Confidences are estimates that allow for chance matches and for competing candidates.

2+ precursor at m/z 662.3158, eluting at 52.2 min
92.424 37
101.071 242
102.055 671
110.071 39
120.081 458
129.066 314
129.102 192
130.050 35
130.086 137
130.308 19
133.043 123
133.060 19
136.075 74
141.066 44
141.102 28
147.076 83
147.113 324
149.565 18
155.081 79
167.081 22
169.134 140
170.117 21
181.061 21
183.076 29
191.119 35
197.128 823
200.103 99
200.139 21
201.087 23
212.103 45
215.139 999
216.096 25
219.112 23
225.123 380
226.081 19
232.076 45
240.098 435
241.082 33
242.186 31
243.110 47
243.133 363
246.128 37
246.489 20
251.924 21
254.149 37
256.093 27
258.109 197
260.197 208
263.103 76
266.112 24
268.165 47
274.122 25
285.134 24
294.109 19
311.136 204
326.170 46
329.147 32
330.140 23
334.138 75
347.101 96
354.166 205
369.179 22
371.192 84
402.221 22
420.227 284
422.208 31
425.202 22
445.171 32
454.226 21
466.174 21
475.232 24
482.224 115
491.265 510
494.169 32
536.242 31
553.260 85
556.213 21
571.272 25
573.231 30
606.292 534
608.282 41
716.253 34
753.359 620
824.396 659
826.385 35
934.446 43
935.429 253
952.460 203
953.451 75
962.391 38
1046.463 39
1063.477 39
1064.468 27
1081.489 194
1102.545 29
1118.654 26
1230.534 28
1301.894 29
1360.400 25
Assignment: ELEQAFDAC(cam)LK
Confidence in the match: 99%
Elemental formula: C57H90N14O20S; Calculated monoisotopic mass: 1322.6177 Da; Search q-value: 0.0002; From protein: Tryptophan synthase beta chain (trpB, P56142); Position in protein: 25-35; Order not shown by the fragments: E1-L2
Fragment ions:
| m/z | ion |
|---|---|
| 215.139 | a2 |
| 102.055 | a1 |
| 824.396 | y7 |
| 753.359 | y6 |
| 606.292 | y5 |
| 491.265 | y4 |
| 120.081 | imm(F) |
| 240.098 | int. EQ-H2O |
| 225.123 | b2-H2O |
| 243.133 | b2 |
| 147.113 | y1 |
| 420.227 | y3 |
| 935.429 | y8-NH3 |
| 101.071 | imm(Q) |
| 260.197 | y2 |
| 354.166 | b3-H2O |
| 311.136 | int. EQA-H2O |
| 952.460 | y8 |
| 258.109 | int. EQ |
| 1081.489 | y9 |
| 129.102 | y1-H2O |
| 130.086 | y1-NH3 |
| 133.043 | imm(C(cam)) |
| 482.224 | b4-H2O |
| 200.103 | int. QA |
| 347.101 | int. DAC(cam) |
| 553.260 | b5-H2O |
| 371.192 | int. LEQ |
| 263.103 | int. FD |
| 953.451 | y8+i |
| 334.138 | int. AFD |
| 232.076 | int. AC(cam) |
| 934.446 | y8-H2O |
| 1063.477 | y9-H2O |
| 246.128 | int. C(cam)L-CO |
| 191.119 | int. AF-CO |
| 329.147 | int. EQA |
| 494.169 | int. FDAC(cam) |
| 242.186 | y2-H2O |
| 1064.468 | y9-H2O+i |
| 571.272 | b5 |
| 274.122 | int. C(cam)L |
| 219.112 | int. AF |
| 402.221 | y3-H2O |

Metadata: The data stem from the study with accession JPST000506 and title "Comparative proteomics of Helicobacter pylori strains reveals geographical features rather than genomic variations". Sample details: organism: Helicobacter pylori. Digestion protease: trypsin.